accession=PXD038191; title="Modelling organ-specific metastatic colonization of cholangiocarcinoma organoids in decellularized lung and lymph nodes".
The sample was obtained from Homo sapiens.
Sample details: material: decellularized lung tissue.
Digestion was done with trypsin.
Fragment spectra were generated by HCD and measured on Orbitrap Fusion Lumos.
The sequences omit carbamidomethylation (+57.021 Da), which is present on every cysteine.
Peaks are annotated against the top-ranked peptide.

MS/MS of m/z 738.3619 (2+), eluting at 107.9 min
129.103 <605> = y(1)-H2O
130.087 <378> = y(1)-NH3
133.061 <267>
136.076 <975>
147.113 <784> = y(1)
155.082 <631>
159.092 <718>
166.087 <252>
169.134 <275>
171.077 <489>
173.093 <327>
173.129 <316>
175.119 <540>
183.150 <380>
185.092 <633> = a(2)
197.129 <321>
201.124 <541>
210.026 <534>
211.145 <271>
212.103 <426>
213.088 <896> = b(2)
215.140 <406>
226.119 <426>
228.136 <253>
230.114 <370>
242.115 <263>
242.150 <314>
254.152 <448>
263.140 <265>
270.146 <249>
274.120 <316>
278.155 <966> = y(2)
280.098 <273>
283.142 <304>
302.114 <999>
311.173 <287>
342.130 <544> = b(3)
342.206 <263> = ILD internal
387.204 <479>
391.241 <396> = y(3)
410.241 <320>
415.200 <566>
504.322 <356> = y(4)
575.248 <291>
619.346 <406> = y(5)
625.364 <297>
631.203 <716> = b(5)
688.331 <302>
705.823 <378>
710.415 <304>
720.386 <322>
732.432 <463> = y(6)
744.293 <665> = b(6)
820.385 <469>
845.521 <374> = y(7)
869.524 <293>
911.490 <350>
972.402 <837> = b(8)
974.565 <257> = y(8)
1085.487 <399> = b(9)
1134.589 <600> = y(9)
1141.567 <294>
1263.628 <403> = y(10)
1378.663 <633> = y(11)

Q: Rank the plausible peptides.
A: PDECEILDIIMK
Probability correct: 0.99

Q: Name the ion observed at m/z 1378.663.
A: At m/z 1378.663: y(11), corresponding to the last 11 residues (DECEILDIIMK), charge 1+.